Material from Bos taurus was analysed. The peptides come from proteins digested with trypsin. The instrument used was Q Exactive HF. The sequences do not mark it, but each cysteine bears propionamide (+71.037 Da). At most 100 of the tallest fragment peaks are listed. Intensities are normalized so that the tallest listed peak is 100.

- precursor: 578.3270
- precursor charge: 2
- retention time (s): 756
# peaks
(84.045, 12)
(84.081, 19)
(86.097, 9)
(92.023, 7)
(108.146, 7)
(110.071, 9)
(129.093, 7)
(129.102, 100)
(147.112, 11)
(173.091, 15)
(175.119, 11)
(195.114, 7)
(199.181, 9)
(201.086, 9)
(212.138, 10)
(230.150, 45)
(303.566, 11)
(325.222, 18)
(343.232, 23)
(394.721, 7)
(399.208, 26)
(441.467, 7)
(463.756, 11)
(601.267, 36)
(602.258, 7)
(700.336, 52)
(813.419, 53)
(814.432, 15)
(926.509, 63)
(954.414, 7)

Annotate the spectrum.
84.081 → Imm-K-NH3
86.097 → Imm-L/I
110.071 → Imm-H
175.119 → y1
212.138 → b2-H2O
230.150 → b2
325.222 → b3-H2O
343.232 → b3
399.208 → y3
463.756 → y8²⁺
601.267 → y5
700.336 → y6
813.419 → y7
926.509 → y8

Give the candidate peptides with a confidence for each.
TKLLVSDHSR
Estimated confidence: 99%

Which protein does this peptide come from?
Acyl-coenzyme A synthetase ACSM1, mitochondrial (ACSM1, Q9BEA2), residues 184 to 193.